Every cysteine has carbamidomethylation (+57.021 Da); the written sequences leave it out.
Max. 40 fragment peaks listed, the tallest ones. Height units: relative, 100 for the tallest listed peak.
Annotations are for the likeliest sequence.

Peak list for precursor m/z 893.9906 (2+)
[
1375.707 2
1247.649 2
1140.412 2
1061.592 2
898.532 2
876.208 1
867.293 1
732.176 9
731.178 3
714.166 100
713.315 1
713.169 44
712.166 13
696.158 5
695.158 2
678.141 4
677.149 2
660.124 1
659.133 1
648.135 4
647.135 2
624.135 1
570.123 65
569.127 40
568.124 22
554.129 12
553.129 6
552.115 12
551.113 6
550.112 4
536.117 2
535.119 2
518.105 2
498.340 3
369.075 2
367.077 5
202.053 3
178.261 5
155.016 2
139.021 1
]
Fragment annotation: 498.34 is y4, 898.53 is y8, 1061.59 is y9 +Y, 1247.65 is y11 +GE, 1375.71 is y12 +Q
Candidate: VLAQQGEYSEAIPILR
Confidence: 90%
Molecular formula: C80H131N21O25 | Theoretical neutral mass: 1785.9625 Da | Mass error: +2.3 ppm | Bonds covered: 5 of 15 | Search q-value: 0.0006 | From protein: Peptidyl-prolyl cis-trans isomerase FKBP8 (Fkbp8, O35465) | Taxon: Mus musculus | Neutral mass: 1785.967 Da | Order not shown by the fragments: V1-Q4, G6-E7, S9-I12, P13-R16

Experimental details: The sample analysed here came from Mus musculus. 80S monosomes isolated; proteins extracted in urea buffer, trypsin digested, desalted on tC18 Sep-Pak; nanoLC (Easy-nLC 1200, PepMap C18 trap and 25 cm analytical column) coupled to Orbitrap Fusion Lumos. Experimental condition: material: testis; time: adult; extract: 80S ribosome (monosome) proteins. Protein digestion was performed with trypsin. Recorded with HCD fragmentation (instrument: Orbitrap Fusion Lumos).